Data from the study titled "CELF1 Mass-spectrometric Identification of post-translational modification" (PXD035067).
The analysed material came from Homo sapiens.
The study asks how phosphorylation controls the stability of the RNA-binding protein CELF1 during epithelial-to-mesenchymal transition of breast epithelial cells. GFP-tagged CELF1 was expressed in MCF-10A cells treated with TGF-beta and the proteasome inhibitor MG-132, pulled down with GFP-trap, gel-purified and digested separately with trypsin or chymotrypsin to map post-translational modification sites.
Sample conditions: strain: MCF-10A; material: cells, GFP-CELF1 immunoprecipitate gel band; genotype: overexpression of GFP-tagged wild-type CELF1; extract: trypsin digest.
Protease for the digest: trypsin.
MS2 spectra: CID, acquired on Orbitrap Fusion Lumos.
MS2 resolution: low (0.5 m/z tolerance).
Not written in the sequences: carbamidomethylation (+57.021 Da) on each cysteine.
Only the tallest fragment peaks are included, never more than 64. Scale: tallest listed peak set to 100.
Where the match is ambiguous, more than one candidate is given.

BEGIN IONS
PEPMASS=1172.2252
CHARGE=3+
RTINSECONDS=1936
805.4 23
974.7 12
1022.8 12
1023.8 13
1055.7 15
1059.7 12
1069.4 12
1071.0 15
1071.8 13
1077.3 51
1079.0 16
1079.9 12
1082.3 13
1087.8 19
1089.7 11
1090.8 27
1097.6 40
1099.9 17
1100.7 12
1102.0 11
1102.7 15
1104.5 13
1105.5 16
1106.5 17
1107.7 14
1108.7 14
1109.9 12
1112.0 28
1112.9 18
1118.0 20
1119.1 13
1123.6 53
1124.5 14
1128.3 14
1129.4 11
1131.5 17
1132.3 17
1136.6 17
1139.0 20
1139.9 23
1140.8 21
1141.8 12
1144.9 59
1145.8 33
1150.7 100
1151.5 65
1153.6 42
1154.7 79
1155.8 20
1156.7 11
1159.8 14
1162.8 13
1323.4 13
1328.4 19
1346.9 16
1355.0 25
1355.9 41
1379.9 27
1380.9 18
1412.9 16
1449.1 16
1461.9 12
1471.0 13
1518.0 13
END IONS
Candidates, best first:
1. GIDFKEDGNILGHKLEYNYNSHNVYIM(ox)ADK with an M+1 precursor (low)
Neutral mass: 3513.654 Da (M+1 peak)
Explained peaks:
805.4: b7+
1022.8: b18++
1059.7: y17++
1077.3: y27+++
1089.7: b10+
1106.5: y9+
1107.7: y9+ iso1
1123.6: b29+++
1128.3: y18++
1379.9: b24++
1412.9: y24++
1518.0: b26++